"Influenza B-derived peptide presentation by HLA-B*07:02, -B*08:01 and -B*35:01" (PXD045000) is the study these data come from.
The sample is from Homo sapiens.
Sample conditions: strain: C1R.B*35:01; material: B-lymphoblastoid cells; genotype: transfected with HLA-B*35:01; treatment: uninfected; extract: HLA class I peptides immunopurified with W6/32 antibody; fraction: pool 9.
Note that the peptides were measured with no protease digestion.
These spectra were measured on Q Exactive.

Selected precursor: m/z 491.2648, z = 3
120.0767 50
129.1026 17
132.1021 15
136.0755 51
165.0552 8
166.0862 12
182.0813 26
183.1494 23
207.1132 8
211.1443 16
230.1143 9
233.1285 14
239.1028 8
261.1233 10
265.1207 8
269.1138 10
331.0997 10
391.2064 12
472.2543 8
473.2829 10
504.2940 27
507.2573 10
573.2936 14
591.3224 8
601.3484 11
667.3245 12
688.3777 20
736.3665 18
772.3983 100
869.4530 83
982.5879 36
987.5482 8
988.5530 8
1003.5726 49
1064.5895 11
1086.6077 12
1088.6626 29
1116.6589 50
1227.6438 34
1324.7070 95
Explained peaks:
mz,ion
136.0755,Y immonium
182.0813,y1+
239.1028,y2+
1064.5895,y9+
1227.6438,y10+
1324.7070,y11+
Proposed peptides:
- FPYYGKKLHVGY (confidence 90%)
Chemical formula: C74H102N16O16
Mass error: +4.5 ppm
Intensity explained: 23%
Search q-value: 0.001
Species: Homo sapiens
Measured neutral mass: 1470.773 Da